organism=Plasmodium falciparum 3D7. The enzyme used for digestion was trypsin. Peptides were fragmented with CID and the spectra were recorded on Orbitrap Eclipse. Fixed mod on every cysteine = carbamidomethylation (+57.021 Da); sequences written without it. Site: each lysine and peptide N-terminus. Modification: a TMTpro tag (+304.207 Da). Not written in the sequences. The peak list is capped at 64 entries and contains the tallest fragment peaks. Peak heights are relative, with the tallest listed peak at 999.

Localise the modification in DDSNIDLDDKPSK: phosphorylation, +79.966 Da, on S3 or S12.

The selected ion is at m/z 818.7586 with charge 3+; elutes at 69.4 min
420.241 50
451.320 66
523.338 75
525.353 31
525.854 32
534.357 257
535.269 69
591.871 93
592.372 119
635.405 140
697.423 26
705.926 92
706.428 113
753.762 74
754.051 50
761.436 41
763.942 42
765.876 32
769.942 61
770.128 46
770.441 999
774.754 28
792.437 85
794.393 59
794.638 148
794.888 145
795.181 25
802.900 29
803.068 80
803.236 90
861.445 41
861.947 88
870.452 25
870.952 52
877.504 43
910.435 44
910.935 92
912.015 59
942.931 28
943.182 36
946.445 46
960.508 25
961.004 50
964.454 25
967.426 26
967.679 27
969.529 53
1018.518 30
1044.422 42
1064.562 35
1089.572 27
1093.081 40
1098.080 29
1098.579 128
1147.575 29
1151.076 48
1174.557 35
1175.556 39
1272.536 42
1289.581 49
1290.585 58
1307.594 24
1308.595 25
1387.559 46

Position of the modification: S3. Written out: DDS(ph)NIDLDDKPSK. The signal assigned to y4²⁺ at 534.357, y5²⁺ at 591.871 and y3 at 635.405 is compatible with S3 and not with S12.

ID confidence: 0.99
Peak annotations: 451.32 [y1]; 635.41 [y3]; 534.36 [y4²⁺]; 591.87 [y5²⁺]; 705.93 [y7²⁺]; 960.51 [y11²⁺]; 420.24 [b1]; 535.27 [b2]; 1044.42 [b6]; 1272.54 [b8]; 1387.56 [b9]; 910.44 [b10²⁺]; 525.35 [y4-H2O²⁺]; 946.45 [b6-H3PO4]; 1174.56 [b8-H3PO4]; 1289.58 [b9-H3PO4]; 861.45 [b10-H3PO4²⁺]; 525.85 [y4-H2O²⁺ iso1]; 592.37 [y5²⁺ iso1]; 706.43 [y7²⁺ iso1]; 910.94 [b10²⁺ iso1]; 961.00 [y11²⁺ iso1]; 1175.56 [b8-H3PO4 iso1]; 1290.59 [b9-H3PO4 iso1]